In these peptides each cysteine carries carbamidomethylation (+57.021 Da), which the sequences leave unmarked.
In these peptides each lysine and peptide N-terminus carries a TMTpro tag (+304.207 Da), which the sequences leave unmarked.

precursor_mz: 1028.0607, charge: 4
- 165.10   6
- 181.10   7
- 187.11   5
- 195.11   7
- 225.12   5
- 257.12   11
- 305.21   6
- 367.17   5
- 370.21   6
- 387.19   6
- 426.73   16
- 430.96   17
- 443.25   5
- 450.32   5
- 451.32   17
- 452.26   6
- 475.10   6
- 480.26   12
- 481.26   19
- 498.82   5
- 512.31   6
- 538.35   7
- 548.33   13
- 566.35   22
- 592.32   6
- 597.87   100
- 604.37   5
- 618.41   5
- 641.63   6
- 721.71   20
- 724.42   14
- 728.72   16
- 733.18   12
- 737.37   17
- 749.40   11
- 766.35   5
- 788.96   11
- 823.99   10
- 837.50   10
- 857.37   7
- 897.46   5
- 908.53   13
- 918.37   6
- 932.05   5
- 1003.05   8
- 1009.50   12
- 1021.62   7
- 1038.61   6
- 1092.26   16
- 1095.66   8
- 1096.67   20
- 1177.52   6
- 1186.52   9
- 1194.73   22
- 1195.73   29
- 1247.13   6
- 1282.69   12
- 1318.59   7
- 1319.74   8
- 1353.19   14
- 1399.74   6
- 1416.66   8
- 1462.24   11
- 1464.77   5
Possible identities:
#1 KSEAAVPPWVDTNDEETIQQQILALSADK | probable, 90%
PTMs: only the fixed ones
Elemental formula: C163[13C]21H297N39[15N]6O59
Calculated mass: 4108.2150 Da
Precursor error: -0.3 ppm
Cleavages seen: 8 of 28
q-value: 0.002
Taxon: Homo sapiens
Stretches of unproven order: K1-A5, P7-I22, S26-A27
Peak labels:
- 165.10   6 "unassigned"
- 181.10   7 "unassigned"
- 187.11   5 "unassigned"
- 195.11   7 "unassigned"
- 225.12   5 "unassigned"
- 257.12   11 "unassigned"
- 305.21   6 "intact tag"
- 367.17   5 "unassigned"
- 370.21   6 "int IQQ"
- 387.19   6 "int LSAD"
- 426.73   16 "unassigned"
- 430.96   17 "unassigned"
- 443.25   5 "unassigned"
- 450.32   5 "unassigned"
- 451.32   17 "y1"
- 452.26   6 "unassigned"
- 475.10   6 "unassigned"
- 480.26   12 "unassigned"
- 481.26   19 "unassigned"
- 498.82   5 "unassigned"
- 512.31   6 "unassigned"
- 538.35   7 "unassigned"
- 548.33   13 "b5++"
- 566.35   22 "y2"
- 592.32   6 "unassigned"
- 597.87   100 "b6++"
- 604.37   5 "unassigned"
- 618.41   5 "unassigned"
- 641.63   6 "unassigned"
- 721.71   20 "unassigned"
- 724.42   14 "y4"
- 728.72   16 "unassigned"
- 733.18   12 "unassigned"
- 737.37   17 "unassigned"
- 749.40   11 "unassigned"
- 766.35   5 "unassigned"
- 788.96   11 "unassigned"
- 823.99   10 "unassigned"
- 837.50   10 "y5"
- 857.37   7 "unassigned"
- 897.46   5 "unassigned"
- 908.53   13 "y6"
- 918.37   6 "unassigned"
- 932.05   5 "unassigned"
- 1003.05   8 "unassigned"
- 1009.50   12 "unassigned"
- 1021.62   7 "y7"
- 1038.61   6 "unassigned"
- 1092.26   16 "unassigned"
- 1095.66   8 "b5"
- 1096.67   20 "unassigned"
- 1177.52   6 "unassigned"
- 1186.52   9 "unassigned"
- 1194.73   22 "b6"
- 1195.73   29 "b6 iso1"
- 1247.13   6 "unassigned"
- 1282.69   12 "unassigned"
- 1318.59   7 "unassigned"
- 1319.74   8 "unassigned"
- 1353.19   14 "unassigned"
- 1399.74   6 "unassigned"
- 1416.66   8 "unassigned"
- 1462.24   11 "unassigned"
- 1464.77   5 "unassigned"

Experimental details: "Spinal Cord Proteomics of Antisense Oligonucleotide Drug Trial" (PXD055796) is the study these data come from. The material is from Homo sapiens. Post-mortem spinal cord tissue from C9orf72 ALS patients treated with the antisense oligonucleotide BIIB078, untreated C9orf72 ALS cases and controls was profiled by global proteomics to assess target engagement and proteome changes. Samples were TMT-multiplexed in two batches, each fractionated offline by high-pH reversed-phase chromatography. Experimental condition: run type: fraction series; material: spinal cord tissue; extract: high-pH reversed-phase peptide fraction; fraction: 86. The protease used was trypsin. The measurements used Orbitrap Astral as the mass spectrometer and HCD for fragmentation.